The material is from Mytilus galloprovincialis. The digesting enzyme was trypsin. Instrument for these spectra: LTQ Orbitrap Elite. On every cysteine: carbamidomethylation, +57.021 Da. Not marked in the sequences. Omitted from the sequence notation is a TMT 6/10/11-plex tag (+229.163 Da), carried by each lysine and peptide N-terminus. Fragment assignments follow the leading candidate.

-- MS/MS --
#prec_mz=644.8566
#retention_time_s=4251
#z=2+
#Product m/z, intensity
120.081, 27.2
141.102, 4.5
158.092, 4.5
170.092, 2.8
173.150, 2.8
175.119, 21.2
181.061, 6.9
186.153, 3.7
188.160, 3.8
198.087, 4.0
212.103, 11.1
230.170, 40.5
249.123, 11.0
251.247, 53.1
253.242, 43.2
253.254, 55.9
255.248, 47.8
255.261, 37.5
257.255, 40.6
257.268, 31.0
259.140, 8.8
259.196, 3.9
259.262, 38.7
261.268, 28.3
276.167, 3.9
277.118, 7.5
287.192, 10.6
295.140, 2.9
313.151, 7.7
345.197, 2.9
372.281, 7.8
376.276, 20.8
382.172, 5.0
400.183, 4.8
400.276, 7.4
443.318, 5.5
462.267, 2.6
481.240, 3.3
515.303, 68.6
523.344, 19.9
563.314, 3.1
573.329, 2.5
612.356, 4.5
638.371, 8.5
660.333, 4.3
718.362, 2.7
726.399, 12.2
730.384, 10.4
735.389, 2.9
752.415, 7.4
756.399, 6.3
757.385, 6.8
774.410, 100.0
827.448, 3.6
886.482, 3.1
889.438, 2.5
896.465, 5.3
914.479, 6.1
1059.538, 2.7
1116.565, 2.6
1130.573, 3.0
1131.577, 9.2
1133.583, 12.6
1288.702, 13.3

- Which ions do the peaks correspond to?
  y1 175.12; y2 276.17; y4 462.27; y5 563.31; y7 774.41; y8 889.44; b1 287.19; b2 400.28; b3 515.30; b4 612.36; b5 726.40; b6 827.45; b7 914.48; y1-17 158.09; y2-17 259.14; y6-17 660.33; y7-18 756.40; y7-17 757.39; b7-18 896.47; a1 259.20; a2 372.28; a7 886.48; precursor 1288.70; PNT-18 internal 295.14; PNT internal 313.15; PNTS internal 400.18; cleaved tag 230.17

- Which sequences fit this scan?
  GLDPNTSVTR (0.99)